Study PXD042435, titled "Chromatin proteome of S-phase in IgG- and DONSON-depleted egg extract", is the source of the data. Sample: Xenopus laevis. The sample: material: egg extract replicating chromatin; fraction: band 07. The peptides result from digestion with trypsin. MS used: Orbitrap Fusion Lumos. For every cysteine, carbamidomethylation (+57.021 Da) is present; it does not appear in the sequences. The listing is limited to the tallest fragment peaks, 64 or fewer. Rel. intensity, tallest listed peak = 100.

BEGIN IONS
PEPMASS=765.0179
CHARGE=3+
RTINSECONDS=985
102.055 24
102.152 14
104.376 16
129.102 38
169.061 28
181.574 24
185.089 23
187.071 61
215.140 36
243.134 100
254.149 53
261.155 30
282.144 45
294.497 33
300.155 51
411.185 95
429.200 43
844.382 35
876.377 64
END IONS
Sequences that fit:
1) EGLELPEDEEEKKTM(+15.99)EENK, 0.90
PTMs: oxidation on M15 | Elemental formula: C94H153N23O41S | Theoretical neutral mass: 2292.0315 Da | Matched intensity: 80% | Bond coverage: 5 of 18 | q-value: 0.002 | Observed mass: 2292.032 Da
Fragment matches: a1 (102.055), y1-18 (129.102), b2-18 (169.061), b2 (187.071), int. LE-28 (215.140), int. LE (243.134), y2 (261.155), b3-18 (282.144), b3 (300.155), b4-18 (411.185), b4 (429.200), y14-64^2 (844.382), y14^2 (876.377)